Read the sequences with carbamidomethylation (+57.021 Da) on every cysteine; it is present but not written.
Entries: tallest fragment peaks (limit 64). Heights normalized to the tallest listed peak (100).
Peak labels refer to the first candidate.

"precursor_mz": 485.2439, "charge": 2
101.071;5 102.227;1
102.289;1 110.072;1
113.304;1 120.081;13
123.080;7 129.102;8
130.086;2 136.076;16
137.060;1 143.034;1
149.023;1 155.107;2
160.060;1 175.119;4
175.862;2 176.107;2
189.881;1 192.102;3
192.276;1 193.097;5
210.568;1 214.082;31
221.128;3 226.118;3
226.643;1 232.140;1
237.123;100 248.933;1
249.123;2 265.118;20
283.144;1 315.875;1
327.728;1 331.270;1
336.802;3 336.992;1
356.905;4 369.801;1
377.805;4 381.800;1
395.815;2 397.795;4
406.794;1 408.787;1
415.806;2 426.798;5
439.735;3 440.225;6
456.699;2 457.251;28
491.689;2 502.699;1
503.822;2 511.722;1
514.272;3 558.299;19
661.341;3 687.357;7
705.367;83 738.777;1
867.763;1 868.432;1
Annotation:
101.071  Imm-Q
120.081  Imm-F
136.076  Imm-Y
175.119  y(1)
221.128  int. FT-CO
226.118  int. PQ
232.140  y(2)
237.123  a(2)
249.123  int. FT
265.118  b(2)
440.225  y(4)-NH3
457.251  y(4)
558.299  y(5)
687.357  y(6)-H2O
705.367  y(6)
868.432  y(7)
First choice: TYFTPQGR 0.99
Precursor mass error: +1.7 ppm | Intensity explained: 70% | Bond coverage: 6 of 7 | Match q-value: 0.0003 | Protein match: Elongation factor G-like protein (sll0830, Q55421) | Taxon: Synechocystis sp. | Order taken from the database: P5-Q6

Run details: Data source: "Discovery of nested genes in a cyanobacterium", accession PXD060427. Derived from Synechocystis sp. PCC 6803. Digestion: trypsin. The peptides were measured on Q Exactive HF. Multiply charged fragments may be listed at their singly charged m/z, since the data were charge-deconvoluted.